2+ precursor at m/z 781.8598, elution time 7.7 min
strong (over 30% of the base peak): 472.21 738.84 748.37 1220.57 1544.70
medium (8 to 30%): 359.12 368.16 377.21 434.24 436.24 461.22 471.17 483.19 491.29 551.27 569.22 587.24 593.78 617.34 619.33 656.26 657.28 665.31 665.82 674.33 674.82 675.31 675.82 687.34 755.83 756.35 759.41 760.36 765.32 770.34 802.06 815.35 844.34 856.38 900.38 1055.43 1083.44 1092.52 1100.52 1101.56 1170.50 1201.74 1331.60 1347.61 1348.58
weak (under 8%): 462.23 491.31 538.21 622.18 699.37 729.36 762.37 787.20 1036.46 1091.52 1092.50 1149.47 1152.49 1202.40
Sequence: SQQQDDIEELETK [99%]
Mods: none; Mass error: -3.7 ppm; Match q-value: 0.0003; Source protein: Serine/threonine-protein kinase WNK1 (Wnk1, P83741); Protein's organism: Mus musculus; Stretches of unproven order: S1-Q2, D6-I7, E9-L10, E11-K13
Ion assignments: {"y3": 377.21, "y5": 619.33, "y6": 748.37, "y9": 1091.52, "y11": 1347.61, "y11^2": 674.33, "b5": 587.24, "b7": 815.35, "y11-H2O^2": 665.31, "b5-H2O": 569.22, "b9-H2O": 1055.43}

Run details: Organism(s): Mus musculus. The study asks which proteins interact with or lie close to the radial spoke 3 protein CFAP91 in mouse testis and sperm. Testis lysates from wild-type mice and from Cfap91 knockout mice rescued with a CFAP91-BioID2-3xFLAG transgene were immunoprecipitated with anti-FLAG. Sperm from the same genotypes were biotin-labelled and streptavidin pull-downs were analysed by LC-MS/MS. Digestion of the proteins employed trypsin.